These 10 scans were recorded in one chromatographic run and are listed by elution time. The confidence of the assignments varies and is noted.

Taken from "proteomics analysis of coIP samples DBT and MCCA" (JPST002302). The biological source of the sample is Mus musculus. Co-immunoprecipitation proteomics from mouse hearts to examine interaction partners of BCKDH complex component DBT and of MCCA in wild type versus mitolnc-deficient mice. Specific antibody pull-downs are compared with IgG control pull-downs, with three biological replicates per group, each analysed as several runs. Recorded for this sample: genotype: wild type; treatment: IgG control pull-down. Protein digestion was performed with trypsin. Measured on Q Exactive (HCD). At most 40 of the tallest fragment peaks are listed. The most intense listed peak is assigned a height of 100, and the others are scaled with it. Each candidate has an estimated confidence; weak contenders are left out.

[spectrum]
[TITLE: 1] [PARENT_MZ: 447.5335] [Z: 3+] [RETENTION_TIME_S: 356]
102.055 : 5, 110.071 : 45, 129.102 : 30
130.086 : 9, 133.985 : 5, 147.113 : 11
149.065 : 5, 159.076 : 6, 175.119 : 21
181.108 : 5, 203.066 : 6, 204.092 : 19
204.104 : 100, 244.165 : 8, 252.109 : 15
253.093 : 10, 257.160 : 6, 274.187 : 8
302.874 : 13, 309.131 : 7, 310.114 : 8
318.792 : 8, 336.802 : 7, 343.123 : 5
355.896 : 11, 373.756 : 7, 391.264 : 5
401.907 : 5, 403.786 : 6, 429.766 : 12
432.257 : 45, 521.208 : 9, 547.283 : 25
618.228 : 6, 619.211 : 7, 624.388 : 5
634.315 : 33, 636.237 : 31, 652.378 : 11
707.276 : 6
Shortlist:
1. HN[Deamidated]GPNDASDGTVR	moderate, 65%
2. HNGPN[Deamidated]DASDGTVR	very weak, 30%
The doubt is over which residue is modified.
Matched peaks (first sequence): 110.071: Imm-H | 432.257: y4 | 634.315: y6 | 636.237: b6 | 547.283: y5 | 175.119: y1 | 253.093: b2 | 521.208: b5 | 310.114: b3 | 274.187: y2 | 619.211: b6-NH3 | 257.160: y2-NH3 | 707.276: b7 | 618.228: b6-H2O | 159.076: int. AS | 203.066: int. SD

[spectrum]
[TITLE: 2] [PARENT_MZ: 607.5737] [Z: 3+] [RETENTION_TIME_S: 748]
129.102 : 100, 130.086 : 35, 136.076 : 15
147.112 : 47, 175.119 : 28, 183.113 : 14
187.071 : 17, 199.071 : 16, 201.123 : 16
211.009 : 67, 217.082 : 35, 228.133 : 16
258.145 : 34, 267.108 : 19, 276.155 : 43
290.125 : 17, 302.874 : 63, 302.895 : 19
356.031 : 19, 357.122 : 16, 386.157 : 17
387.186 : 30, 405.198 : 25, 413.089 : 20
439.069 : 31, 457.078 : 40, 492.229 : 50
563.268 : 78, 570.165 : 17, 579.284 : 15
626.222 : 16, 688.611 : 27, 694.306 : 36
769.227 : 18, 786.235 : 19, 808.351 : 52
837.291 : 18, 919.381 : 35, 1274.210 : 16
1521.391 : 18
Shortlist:
1. EHHLSEVQNMASEEK with an iron(III) ion in place of three protons (+52.911 Da); the site is not settled	strong, 90%
Matched peaks: 129.102: y1-H2O | 563.268: y5 | 808.351: y7 | 492.229: y4 | 147.112: y1 | 276.155: y2 | 457.078: b3 | 694.306: y6 | 919.381: y8-NH3 | 217.082: int. SE | 130.086: y1-NH3 | 258.145: y2-H2O | 439.069: b3-H2O | 387.186: y3-H2O | 405.198: y3 | 786.235: b6 | 570.165: b4 | 201.123: int. LS | 199.071: int. SE-H2O | 228.133: int. VQ | 183.113: int. LS-H2O

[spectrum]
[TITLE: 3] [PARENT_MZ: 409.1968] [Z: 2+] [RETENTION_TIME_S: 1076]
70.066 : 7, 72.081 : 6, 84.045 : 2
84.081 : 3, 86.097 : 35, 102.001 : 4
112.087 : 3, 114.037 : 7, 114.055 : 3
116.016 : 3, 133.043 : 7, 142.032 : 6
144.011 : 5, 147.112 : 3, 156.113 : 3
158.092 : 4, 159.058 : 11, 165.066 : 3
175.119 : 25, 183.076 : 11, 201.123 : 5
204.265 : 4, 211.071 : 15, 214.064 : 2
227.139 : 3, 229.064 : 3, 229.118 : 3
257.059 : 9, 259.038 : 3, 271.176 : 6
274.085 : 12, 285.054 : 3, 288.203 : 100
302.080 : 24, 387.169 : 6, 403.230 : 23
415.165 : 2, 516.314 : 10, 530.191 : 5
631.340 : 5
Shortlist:
1. [Delta:H(2)C(2)]-DAMADIR	strong, 85%
Monoisotopic mass: 816.3800 Da
Error: -1.1 ppm
Intensity explained: 56%
Matched peaks: 288.203: y2 | 86.097: Imm-L/I | 175.119: y1 | 403.230: y3 | 387.169: a4 | 271.176: y2-NH3 | 530.191: b5 | 201.123: int. DI-CO | 158.092: y1-NH3 | 114.055: a1 | 112.087: Imm-R-NH3 | 229.118: int. DI | 415.165: b4

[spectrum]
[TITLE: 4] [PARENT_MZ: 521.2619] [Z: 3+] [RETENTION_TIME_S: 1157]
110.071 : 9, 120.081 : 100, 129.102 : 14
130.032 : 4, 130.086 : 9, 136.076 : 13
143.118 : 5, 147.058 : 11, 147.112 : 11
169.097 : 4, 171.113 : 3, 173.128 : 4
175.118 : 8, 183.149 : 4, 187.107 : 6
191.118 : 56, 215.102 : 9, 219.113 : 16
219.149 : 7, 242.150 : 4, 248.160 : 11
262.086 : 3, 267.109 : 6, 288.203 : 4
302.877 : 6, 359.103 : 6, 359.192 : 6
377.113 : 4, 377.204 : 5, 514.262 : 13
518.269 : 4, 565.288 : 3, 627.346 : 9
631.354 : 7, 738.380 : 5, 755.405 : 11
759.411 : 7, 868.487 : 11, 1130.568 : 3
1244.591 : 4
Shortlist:
1. AFVDSC[Propionamide]LQLHETK	moderate, 75%
Matched peaks: 120.081: Imm-F | 191.118: a2 | 219.113: b2 | 129.102: y1-H2O | 514.262: y4 | 755.405: y6 | 868.487: y7 | 147.112: y1 | 248.160: y2 | 627.346: y5 | 215.102: int. VD | 110.071: Imm-H | 130.086: y1-NH3 | 187.107: int. VD-CO | 359.103: int. DSC[Propionamide]-H2O | 359.192: y3-H2O | 267.109: int. HE | 738.380: y6-NH3 | 377.204: y3 | 1244.591: y10 | 377.113: int. DSC[Propionamide] | 242.150: int. LQ | 565.288: y9++ | 262.086: int. SC[Propionamide]

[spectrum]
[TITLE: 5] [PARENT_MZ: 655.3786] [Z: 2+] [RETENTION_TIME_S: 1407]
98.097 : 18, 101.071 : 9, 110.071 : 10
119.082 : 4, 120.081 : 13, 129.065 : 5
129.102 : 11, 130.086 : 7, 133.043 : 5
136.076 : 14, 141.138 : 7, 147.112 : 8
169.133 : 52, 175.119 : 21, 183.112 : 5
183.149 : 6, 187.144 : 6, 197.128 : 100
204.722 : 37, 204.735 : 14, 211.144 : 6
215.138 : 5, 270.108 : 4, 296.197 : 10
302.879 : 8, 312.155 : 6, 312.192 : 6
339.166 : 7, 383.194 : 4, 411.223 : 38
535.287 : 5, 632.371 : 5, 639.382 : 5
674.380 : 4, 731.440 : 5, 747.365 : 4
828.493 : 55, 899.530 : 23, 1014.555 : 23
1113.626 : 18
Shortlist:
1. [Delta:H(2)C(2)]-VAVDAPVSSVALR	strong, 85%
Monoisotopic mass: 1308.7402 Da
Error: +1.9 ppm
Intensity explained: 62%
Matched peaks: 197.128: b2 | 828.493: y8 | 169.133: a2 | 411.223: b4 | 1014.555: y10 | 899.530: y9 | 175.119: y1 | 1113.626: y11 | 98.097: a1 | 296.197: b3 | 632.371: y6 | 731.440: y7 | 383.194: int. VDAP

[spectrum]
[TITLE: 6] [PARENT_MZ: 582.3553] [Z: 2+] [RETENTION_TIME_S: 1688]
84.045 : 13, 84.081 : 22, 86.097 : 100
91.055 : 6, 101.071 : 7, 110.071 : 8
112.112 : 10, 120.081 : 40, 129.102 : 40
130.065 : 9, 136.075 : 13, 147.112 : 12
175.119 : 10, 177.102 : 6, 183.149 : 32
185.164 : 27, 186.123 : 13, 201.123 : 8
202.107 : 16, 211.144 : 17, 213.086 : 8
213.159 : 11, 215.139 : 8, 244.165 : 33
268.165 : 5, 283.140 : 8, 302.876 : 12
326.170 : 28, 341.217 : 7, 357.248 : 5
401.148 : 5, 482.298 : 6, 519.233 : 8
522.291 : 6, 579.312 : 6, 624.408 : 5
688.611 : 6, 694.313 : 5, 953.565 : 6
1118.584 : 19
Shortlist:
1. [Delta:H(2)C(2)]-LADLTGPIIPK	strong, 85%
Monoisotopic mass: 1162.6962 Da
Error: -0.1 ppm
Intensity explained: 55%
Matched peaks: 86.097: Imm-L/I | 129.102: y1-H2O | 244.165: y2 | 183.149: a2 | 326.170: b3 | 84.081: Imm-K-NH3 | 211.144: b2 | 147.112: y1 | 112.112: a1 | 215.139: int. LT | 579.312: b6-H2O | 522.291: b5-H2O | 953.565: y9 | 268.165: int. GPI | 624.408: y6 | 357.248: y3

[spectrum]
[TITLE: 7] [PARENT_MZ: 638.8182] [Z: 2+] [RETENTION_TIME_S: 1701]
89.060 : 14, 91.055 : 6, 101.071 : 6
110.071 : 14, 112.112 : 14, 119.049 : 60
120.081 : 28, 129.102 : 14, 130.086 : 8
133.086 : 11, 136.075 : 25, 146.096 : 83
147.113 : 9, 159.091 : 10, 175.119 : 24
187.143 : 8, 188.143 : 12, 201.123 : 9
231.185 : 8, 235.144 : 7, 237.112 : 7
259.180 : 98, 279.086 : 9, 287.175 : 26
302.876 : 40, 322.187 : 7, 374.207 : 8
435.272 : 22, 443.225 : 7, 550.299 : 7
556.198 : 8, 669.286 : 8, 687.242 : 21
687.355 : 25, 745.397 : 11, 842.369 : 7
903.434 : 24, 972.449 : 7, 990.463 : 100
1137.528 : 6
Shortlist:
1. [Delta:H(2)C(2)]-IFSSEHDIFR	strong, 85%
Monoisotopic mass: 1275.6248 Da
Error: -2.3 ppm
Intensity explained: 52%
Matched peaks: 990.463: y8 | 259.180: a2 | 120.081: Imm-F | 287.175: b2 | 687.355: y5 | 903.434: y7 | 175.119: y1 | 435.272: y3 | 110.071: Imm-H | 112.112: a1 | 374.207: b3 | 842.369: b7 | 322.187: y2 | 972.449: y8-H2O | 443.225: b4-H2O | 550.299: y4 | 1137.528: y9

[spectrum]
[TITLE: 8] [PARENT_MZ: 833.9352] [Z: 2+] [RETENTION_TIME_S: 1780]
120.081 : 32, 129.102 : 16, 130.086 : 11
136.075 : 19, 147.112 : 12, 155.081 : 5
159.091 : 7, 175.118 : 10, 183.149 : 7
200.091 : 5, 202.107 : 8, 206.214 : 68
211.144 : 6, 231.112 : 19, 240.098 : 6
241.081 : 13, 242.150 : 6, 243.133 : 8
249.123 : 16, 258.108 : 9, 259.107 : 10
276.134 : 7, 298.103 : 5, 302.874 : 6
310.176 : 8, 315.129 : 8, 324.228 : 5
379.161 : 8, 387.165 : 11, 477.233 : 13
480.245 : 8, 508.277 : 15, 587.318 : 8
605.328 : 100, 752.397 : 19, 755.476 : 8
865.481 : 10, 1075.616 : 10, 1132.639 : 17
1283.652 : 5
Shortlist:
1. EFQEGPLLFPPTYK via the M+1 peak	strong, 95%
Monoisotopic mass: 1664.8450 Da
Intensity explained: 65%
Matched peaks: 605.328: y5 | 120.081: Imm-F | 136.075: Imm-Y | 752.397: y6 | 1132.639: y10 | 129.102: y1-H2O | 249.123: a2 | 508.277: y4 | 147.112: y1 | 387.165: b3-H2O | 130.086: y1-NH3 | 865.481: y7 | 1075.616: y9 | 259.107: b2-H2O | 258.108: int. QE | 310.176: y2 | 587.318: y5-H2O | 315.129: int. QEG | 183.149: int. PL-CO | 276.134: int. FQ | 240.098: int. QE-H2O | 211.144: int. PL | 155.081: int. GP | 324.228: int. PLL

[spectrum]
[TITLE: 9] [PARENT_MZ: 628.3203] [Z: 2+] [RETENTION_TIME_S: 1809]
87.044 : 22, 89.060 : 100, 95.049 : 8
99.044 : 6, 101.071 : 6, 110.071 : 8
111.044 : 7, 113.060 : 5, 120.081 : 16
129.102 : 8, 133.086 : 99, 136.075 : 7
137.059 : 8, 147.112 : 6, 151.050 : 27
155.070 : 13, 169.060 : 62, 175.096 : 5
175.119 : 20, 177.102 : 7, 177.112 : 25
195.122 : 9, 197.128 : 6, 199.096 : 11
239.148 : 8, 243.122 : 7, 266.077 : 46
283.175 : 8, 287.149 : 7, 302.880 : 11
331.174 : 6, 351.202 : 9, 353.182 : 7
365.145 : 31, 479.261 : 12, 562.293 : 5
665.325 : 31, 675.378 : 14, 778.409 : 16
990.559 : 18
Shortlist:
1. ENVLIGEGAGFK with a sodium ion in place of a proton (+21.982 Da); the site is not settled	strong, 90%
Matched peaks: 266.077: b2 | 365.145: b3 | 665.325: y7 | 990.559: y10 | 120.081: Imm-F | 778.409: y8 | 479.261: y5 | 351.202: y3 | 129.102: y1-H2O | 147.112: y1

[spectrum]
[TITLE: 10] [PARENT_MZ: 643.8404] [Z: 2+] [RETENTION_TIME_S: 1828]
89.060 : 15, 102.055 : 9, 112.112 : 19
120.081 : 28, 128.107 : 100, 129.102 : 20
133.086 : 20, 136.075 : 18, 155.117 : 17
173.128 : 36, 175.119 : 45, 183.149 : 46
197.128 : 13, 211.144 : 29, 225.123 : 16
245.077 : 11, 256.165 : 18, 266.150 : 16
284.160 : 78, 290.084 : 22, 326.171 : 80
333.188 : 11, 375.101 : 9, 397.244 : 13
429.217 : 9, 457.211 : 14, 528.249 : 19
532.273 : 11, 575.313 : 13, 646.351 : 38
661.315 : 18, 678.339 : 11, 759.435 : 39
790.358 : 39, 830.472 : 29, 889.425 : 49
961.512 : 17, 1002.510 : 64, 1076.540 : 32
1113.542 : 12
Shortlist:
1. [Delta:H(2)C(2)]-LADMALALESAR	strong, 90%
Monoisotopic mass: 1285.6700 Da
Error: -2.9 ppm
Intensity explained: 42%
Matched peaks: 326.171: b3 | 183.149: a2 | 175.119: y1 | 759.435: y7 | 646.351: y6 | 1076.540: y10 | 211.144: b2 | 830.472: y8 | 112.112: a1 | 528.249: b5 | 256.165: int. ALA | 961.512: y9 | 457.211: b4 | 575.313: y5 | 333.188: y3 | 429.217: a4 | 102.055: Imm-E